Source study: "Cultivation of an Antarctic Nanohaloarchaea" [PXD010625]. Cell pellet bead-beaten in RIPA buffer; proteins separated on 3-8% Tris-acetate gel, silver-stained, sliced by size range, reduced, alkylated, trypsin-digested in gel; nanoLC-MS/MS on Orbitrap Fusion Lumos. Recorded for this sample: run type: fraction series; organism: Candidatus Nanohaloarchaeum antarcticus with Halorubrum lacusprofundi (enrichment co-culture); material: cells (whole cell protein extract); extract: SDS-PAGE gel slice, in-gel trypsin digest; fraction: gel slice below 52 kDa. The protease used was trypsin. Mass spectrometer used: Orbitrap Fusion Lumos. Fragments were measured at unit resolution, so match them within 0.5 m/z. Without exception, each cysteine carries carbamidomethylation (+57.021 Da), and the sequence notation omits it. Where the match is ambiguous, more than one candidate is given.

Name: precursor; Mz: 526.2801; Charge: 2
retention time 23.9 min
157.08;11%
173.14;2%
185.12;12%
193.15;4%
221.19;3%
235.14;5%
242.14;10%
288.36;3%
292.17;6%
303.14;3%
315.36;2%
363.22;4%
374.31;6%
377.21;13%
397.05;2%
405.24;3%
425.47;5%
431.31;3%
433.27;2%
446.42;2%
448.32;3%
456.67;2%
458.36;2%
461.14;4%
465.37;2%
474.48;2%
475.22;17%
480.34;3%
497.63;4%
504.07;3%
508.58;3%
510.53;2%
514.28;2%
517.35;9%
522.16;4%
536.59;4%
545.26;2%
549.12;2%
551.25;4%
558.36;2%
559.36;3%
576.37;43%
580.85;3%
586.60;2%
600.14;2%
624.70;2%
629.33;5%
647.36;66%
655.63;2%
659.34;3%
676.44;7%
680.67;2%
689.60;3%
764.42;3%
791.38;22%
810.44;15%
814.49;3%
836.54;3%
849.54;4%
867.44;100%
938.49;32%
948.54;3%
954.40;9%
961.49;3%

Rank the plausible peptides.
LAGYATTAAGR
Conf.: 0.99

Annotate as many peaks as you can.
y1-H2O or a2 157.08
b2 185.12
b3 242.14
y3 303.14
y4 374.31
a4 377.21
b4 405.24
y5 475.22
precursor-H2O^2+ 517.35
y6-H2O 558.36
y6 576.37
y7-H2O 629.33
y7 647.36
y8 810.44
y9 867.44
y10 938.49

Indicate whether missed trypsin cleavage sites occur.
Zero missed sites.

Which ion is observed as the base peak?
Ion y9 is the peak at m/z 867.44: the last 9 residues (GYATTAAGR), charge 1+.

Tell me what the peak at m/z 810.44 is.
m/z 810.44, ion y8, the last 8 residues (YATTAAGR), charge 1+.

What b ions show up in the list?
b2, b3 and b4.